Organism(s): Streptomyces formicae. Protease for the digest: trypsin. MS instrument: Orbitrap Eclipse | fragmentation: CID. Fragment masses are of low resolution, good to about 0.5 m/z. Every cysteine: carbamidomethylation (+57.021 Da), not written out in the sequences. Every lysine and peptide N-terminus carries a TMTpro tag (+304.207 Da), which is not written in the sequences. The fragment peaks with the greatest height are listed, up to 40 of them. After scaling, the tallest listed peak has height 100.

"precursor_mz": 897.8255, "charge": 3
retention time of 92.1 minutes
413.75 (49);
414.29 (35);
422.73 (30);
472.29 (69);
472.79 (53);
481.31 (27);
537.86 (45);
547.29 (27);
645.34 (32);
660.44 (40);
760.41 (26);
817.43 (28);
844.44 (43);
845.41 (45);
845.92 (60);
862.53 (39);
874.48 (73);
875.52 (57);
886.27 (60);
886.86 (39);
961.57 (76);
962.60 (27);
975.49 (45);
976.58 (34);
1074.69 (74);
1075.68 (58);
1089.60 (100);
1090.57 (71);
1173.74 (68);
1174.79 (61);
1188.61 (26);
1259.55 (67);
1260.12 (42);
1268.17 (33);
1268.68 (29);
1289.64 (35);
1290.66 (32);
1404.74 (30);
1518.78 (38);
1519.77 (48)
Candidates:
  EIITTVLVNDTVNTGGSTFLHR, confident
Calculated monoisotopic mass: 2690.4564 Da; Precursor error: -0.6 ppm; Explained intensity: 61%; Residues the ladder does not order: E1-I2, S17-H21
Annotation:
ion	m/z
y6	760.41
y7 +G	817.43
y8 +G	874.48
y9 +T	975.49
y10 +N	1089.60
y11 +V	1188.61
y12 +T	1289.64
y12(2+)	645.34
y13 +D	1404.74
y14 +N	1518.78
b2 +EI	547.29
b3 +I	660.44
b5 +TT	862.53
b6 +V	961.57
b6(2+)	481.31
b7 +L	1074.69
b8 +V	1173.74
b21(2+)	1259.55
b6 13C	962.60
y9 13C	976.58
b7 13C	1075.68
y10 13C	1090.57
b8 13C	1174.79
y12 13C	1290.66